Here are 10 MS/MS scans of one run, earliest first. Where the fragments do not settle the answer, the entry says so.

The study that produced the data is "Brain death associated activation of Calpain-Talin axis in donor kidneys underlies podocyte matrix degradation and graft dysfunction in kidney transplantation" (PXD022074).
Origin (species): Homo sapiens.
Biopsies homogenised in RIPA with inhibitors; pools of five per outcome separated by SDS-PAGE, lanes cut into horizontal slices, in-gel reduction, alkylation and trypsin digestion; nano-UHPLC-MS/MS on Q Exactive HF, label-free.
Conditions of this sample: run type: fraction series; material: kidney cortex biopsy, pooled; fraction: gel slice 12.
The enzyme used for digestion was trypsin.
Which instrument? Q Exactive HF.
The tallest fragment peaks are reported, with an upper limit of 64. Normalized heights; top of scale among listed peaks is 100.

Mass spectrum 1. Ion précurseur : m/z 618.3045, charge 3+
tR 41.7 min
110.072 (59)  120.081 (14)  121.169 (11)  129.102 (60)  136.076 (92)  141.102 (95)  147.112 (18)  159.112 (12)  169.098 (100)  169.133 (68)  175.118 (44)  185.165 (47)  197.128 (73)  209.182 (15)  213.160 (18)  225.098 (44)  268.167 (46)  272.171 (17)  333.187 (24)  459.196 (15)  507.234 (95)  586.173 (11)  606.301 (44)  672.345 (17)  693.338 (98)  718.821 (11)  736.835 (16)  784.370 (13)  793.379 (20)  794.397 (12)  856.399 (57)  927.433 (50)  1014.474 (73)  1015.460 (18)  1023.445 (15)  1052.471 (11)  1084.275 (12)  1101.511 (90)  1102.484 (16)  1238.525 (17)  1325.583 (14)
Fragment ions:
175.118 y1 +R
333.187 y3 +AS
507.234 y4 +C(pam)
606.301 y5 +V
693.338 y6 +S
856.399 y7 +Y
927.433 y8 +A
1014.474 y9 +S
1101.511 y10 +S
1325.583 y12 +SH
736.835 y13(2+) +F
793.379 y14(2+) +I
169.098 b2 +AP
268.167 b3 +V
784.370 y14-H2O(2+)
141.102 a2
169.133 PV-CO internal
185.165 VI-CO internal
197.128 PV internal
213.160 VI internal
225.098 SH internal
459.196 FSHS internal
110.072 Imm-H
120.081 Imm-F
136.076 Imm-Y
Leading candidate: APVIFSHSSAYSVC(pam)ASR - more likely than not, 75%

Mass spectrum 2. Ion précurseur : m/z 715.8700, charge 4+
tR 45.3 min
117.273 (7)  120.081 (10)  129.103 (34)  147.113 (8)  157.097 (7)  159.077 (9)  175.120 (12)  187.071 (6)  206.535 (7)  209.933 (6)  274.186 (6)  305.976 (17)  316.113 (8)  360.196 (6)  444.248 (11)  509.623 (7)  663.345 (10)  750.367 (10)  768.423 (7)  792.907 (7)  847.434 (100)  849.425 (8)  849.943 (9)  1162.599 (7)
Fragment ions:
175.120 y1 +R
274.186 y2 +V
663.345 y5 +PYE
750.367 y6 +S
847.434 y7 +P
444.248 b4
768.423 b7 +PNI
159.077 DA-CO internal
187.071 DA internal
Leading candidate: LSKDPNIVIAKM(ox)DATANDVPSPYEVR at M+1 - more likely than not, 75%; alternatively LSKDPNIVIAKM(ox)DATAN(deam)DVPSPYEVR - less likely, 10%

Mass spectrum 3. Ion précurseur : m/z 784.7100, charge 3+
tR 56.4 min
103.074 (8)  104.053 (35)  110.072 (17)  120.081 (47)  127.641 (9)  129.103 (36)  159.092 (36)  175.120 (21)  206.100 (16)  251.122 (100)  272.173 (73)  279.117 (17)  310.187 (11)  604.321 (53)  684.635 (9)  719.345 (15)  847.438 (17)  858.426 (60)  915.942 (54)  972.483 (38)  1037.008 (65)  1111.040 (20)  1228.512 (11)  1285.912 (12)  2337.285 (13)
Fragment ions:
175.120 y1 +R
604.321 y5
719.345 y6 +D
847.438 y7 +K
858.426 y14(2+)
915.942 y15(2+) +D
972.483 y16(2+) +I
1037.008 y17(2+) +E
279.117 b2 +MF
251.122 a2
104.053 Imm-M
120.081 Imm-F
Leading candidate: MFEIDYSRDSFLKDGQPFR at M+1 - highly likely, 90%
Theoretical neutral mass: 2350.1052 Da | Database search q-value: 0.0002

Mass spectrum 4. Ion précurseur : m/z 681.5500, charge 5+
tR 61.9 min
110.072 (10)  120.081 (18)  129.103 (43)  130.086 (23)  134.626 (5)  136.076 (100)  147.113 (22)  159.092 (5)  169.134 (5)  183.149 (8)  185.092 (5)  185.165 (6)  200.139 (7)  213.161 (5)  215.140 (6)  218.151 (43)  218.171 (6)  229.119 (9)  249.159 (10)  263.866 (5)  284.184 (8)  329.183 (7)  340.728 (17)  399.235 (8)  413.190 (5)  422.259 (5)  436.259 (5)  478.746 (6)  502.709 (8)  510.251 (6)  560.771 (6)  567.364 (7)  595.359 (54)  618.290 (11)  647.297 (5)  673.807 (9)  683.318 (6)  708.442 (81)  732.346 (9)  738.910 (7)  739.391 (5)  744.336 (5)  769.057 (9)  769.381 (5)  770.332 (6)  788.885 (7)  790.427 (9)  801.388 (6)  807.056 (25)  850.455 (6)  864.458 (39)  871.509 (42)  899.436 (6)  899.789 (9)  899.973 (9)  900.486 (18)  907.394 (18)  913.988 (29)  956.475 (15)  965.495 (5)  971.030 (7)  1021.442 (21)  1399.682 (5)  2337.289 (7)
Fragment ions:
147.113 y1 +K
218.151 y2 +A
510.251 y4 +YE
770.332 y6 +EM
907.394 y7 +H
1021.442 y8 +N
618.290 y10(2+) +TL
732.346 y12(2+) +VE
788.885 y13(2+) +L
807.056 y20(3+)
399.235 b3 +LER
595.359 b5 +PV
708.442 b6 +I
871.509 b7 +Y
436.259 b7(2+)
864.458 b14(2+)
913.988 b15(2+) +V
129.103 y1-H2O
130.086 y1-NH3
200.139 y2-H2O
329.183 y3-H2O
502.709 y8-NH3(2+)
673.807 y11-H2O(2+)
215.140 a2
567.364 a5
185.165 VI-CO internal
213.161 VI internal
229.119 ID internal
110.072 Imm-H
136.076 Imm-Y
Leading candidate: LERPVIYIDQTRENVLVETLNHEMYEAK at M+1 - highly likely, 85%
Theoretical neutral mass: 3401.7289 Da

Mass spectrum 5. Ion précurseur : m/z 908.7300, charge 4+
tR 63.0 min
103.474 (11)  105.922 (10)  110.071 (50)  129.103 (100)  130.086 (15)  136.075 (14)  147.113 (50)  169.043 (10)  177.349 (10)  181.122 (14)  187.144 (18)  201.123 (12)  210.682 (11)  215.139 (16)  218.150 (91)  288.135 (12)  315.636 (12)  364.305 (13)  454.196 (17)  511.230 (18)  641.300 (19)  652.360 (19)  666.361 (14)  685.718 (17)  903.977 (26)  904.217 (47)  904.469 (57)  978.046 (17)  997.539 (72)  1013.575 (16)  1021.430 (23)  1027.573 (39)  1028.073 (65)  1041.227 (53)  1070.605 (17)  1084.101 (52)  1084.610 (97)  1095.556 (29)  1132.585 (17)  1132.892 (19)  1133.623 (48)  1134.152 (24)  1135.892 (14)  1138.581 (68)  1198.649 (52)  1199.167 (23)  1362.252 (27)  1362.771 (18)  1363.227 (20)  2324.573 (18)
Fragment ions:
147.113 y1 +K
218.150 y2 +A
641.300 y5 +MYE
454.196 y7(2+) +HE
1021.430 y8 +N
511.230 y8(2+)
978.046 b16(2+)
652.360 b16(3+)
1027.573 b17(2+) +V
1084.101 b18(2+) +L
1362.252 b23(2+)
129.103 y1-H2O
130.086 y1-NH3
201.123 y2-NH3
903.977 precursor-NH3(4+)
110.071 Imm-H
136.075 Imm-Y
1028.073 b17(2+) isotope
1084.610 b18(2+) isotope
Leading candidate: VKLERPVIYIDQTRENVLVETLNHEMYEAK at M+2 - more likely than not, 70%; alternatively VKLERPVIYIDQTREN(deam)VLVETLNHEMYEAK at M+1 - less likely, 15%; alternatively VKLERPVIYIDQ(deam)TRENVLVETLNHEMYEAK at M+1 - less likely, 5%

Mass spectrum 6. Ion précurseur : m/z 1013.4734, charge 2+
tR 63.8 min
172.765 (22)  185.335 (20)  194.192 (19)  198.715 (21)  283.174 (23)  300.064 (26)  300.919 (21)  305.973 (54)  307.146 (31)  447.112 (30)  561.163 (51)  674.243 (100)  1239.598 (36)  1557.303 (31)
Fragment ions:
307.146 y2 +C(cam)K
1239.598 y9
447.112 b3 +(ac)-C(cam)DE
561.163 b4 +N
674.243 b5 +I
300.064 b2-H2O
Leading candidate: (ac)-C(cam)DENILWLDYKNIC(cam)K - about even, 40%

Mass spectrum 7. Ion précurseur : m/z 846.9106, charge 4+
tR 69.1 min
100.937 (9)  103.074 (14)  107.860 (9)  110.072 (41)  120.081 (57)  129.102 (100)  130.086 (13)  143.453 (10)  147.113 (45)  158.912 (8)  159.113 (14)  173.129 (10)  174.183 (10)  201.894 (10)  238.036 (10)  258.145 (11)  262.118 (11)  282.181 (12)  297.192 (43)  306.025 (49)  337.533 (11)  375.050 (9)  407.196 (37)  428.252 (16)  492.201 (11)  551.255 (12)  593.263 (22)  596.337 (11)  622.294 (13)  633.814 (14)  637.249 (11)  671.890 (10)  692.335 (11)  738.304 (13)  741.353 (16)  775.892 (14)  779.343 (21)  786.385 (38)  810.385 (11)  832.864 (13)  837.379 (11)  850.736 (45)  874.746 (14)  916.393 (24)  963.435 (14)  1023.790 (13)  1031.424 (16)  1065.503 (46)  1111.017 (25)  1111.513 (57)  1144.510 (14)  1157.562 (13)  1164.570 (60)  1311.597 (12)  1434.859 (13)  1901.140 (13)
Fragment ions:
147.113 y1 +K
407.196 y3 +ME
593.263 y5 +AD
779.343 y6 +W
916.393 y7 +H
1031.424 y8 +D
1144.510 y9 +L
622.294 y10(2+) +V
1111.017 y19(2+)
428.252 b4
1065.503 b9
1164.570 b10 +V
129.102 y1-H2O
130.086 y1-NH3
258.145 y2-H2O
282.181 b3-H2O
159.113 a2
262.118 FN internal
297.192 PAK internal
110.072 Imm-H
120.081 Imm-F
1111.513 y19(2+) isotope
Leading candidate: VSLQWGHQEVPAKFNFASDVLDHWADMEK - highly likely, 90%
Theoretical neutral mass: 3383.6033 Da | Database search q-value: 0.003 | Specificity: one end was not made by the enzyme

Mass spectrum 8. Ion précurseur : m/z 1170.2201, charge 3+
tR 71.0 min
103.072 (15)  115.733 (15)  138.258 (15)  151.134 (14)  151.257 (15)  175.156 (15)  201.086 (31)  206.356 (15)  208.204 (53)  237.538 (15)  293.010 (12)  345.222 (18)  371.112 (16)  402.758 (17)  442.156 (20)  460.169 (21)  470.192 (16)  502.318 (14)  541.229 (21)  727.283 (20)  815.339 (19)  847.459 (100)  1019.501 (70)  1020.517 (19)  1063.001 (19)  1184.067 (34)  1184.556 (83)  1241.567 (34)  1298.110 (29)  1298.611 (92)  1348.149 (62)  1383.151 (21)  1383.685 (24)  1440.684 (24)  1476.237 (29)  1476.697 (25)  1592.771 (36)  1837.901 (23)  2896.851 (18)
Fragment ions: no assignments
Leading candidate: not identified

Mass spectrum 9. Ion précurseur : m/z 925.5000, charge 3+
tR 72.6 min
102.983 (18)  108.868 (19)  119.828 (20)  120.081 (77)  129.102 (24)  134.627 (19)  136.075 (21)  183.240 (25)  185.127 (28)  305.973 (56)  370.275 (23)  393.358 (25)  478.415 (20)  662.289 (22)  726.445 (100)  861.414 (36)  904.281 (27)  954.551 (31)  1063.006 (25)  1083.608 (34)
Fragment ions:
726.445 y6
954.551 y8 +EV
1083.608 y9 +E
120.081 Imm-F
Leading candidate: IDKFGFIVGSQGAEGALEEVPLEVLR at M+1 - about even, 60%

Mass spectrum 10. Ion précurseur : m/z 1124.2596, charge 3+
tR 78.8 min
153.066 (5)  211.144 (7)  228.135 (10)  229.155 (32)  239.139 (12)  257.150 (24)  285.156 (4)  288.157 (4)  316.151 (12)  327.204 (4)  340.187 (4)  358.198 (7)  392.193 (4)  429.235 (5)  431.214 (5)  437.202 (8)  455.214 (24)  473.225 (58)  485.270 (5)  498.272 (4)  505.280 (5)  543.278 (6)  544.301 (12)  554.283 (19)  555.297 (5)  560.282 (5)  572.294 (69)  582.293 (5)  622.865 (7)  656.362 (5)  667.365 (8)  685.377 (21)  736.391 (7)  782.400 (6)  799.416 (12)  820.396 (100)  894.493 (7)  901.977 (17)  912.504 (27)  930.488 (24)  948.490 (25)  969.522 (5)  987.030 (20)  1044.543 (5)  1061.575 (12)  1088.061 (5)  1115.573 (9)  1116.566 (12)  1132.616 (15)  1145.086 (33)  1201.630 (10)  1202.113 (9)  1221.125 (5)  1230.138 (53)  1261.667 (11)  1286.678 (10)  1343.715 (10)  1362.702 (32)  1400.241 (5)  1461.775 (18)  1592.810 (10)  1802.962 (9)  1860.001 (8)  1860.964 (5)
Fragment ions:
560.282 y6
820.396 y8 +PY
948.490 y9 +K
1061.575 y10 +L
1132.616 y11 +A
1362.702 y13 +TE
1461.775 y14 +V
1592.810 y15 +M
1802.962 y17 +PL
901.977 y17(2+)
930.488 y18(2+) +G
987.030 y19(2+) +L
1044.543 y20(2+) +D
1088.061 y21(2+) +S
1116.566 y22(2+) +G
1145.086 y23(2+) +G
1201.630 y24(2+) +I
1230.138 y25(2+) +G
1286.678 y26(2+) +I
1400.241 y28(2+) +IN
257.150 b2 +(ac)-TI
358.198 b3 +T
473.225 b4 +D
572.294 b5 +V
685.377 b6 +I
799.416 b7 +N
912.504 b8 +I
969.522 b9 +G
1221.125 y25-H2O(2+)
239.139 b2-H2O
340.187 b3-H2O
455.214 b4-H2O
554.283 b5-H2O
667.365 b6-H2O
782.400 b7-NH3
894.493 b8-H2O
229.155 a2
544.301 a5
211.144 PL internal
228.135 IN internal
285.156 NIG internal
316.151 TDV internal
327.204 VIN internal
429.235 ITDV internal
Leading candidate: (ac)-TITDVINIGIGGSDLGPLMVTEALKPYSSGGPR - highly likely, 90%
Theoretical neutral mass: 3369.7490 Da | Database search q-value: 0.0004